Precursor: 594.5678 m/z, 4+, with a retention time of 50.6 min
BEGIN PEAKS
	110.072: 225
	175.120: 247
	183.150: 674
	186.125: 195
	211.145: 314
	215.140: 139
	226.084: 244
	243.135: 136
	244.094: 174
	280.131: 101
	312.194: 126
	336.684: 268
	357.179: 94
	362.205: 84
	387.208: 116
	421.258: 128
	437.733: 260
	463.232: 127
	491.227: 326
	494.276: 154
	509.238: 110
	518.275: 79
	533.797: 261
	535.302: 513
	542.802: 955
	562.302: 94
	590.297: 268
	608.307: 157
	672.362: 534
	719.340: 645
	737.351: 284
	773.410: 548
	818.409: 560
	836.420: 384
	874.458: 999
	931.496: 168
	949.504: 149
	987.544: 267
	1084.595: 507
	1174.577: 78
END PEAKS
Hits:
1. EELHVEVLENVPLTTHNFVR | 0.99
Calculated monoisotopic mass: 2374.2281 Da
Precursor error: +5.9 ppm
Matched intensity: 96%
Bonds covered: 13 of 19
Protein match: Serine/threonine-protein kinase B-raf (BRAF, P15056)
Location: 220-239
Species: Homo sapiens
Interpreted peaks: y1 (175.12), y3 (421.26), y4 (535.30), y5 (672.36), y5^2 (336.68), y6 (773.41), y6^2 (387.21), y7 (874.46), y7^2 (437.73), y8 (987.54), y8^2 (494.28), y9 (1084.60), y9^2 (542.80), y9^3 (362.21), b4 (509.24), b5 (608.31), b6 (737.35), b7 (836.42), b8 (949.50), y4-17 (518.28), y9-18^2 (533.80), b4-18 (491.23), b5-18 (590.30), b6-18 (719.34), b7-18 (818.41), b8-18 (931.50), b10-18 (1174.58), internal PL-28 (183.15), internal PL (211.15), internal LT (215.14), internal EN-18 (226.08), internal EL (243.14), internal EN (244.09), internal PLT (312.19), internal LEN (357.18), H immonium (110.07)

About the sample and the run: Sample source (organism): Homo sapiens. Peptide fragmentation: HCD.